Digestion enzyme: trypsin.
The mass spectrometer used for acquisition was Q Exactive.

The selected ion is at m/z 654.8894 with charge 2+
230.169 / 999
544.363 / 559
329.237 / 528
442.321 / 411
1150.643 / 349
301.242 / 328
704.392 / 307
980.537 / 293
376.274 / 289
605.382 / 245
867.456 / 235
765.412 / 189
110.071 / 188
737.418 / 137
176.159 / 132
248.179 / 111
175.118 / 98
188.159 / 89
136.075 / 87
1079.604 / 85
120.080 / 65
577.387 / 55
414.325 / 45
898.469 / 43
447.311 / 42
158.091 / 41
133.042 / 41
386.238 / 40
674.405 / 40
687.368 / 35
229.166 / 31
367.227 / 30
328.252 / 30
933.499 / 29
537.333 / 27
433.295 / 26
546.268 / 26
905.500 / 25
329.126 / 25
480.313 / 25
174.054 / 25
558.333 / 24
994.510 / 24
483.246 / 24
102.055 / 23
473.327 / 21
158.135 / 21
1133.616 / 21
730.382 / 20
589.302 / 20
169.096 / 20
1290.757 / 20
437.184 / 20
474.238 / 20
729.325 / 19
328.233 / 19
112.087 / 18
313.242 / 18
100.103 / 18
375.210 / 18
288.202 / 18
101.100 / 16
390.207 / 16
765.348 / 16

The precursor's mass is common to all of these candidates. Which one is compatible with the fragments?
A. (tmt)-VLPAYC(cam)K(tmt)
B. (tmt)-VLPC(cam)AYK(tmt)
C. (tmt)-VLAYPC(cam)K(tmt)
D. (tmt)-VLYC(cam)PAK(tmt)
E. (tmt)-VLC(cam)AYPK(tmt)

Choice D, (tmt)-VLYC(cam)PAK(tmt). Matched b and y fragment ions: 6 for A, 6 for B, 6 for C, 11 for D and 7 for E.

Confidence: confident
Fragment matches:
- 133.042: Imm-C(cam)
- 136.075: Imm-Y
- 169.096: internal-PA
- 230.169: cleaved tag
- 301.242: a1+
- 329.126: internal-C(cam)PA
- 329.237: b1+
- 376.274: y1+
- 414.325: a2+
- 437.184: internal-LYC(cam)
- 442.321: b2+
- 447.311: y2+
- 544.363: y3+
- 577.387: a3+
- 605.382: b3+
- 687.368: y4-NH3+
- 704.392: y4+
- 737.418: a4+
- 765.412: b4+
- 867.456: y5+
- 933.499: b6+
- 980.537: y6+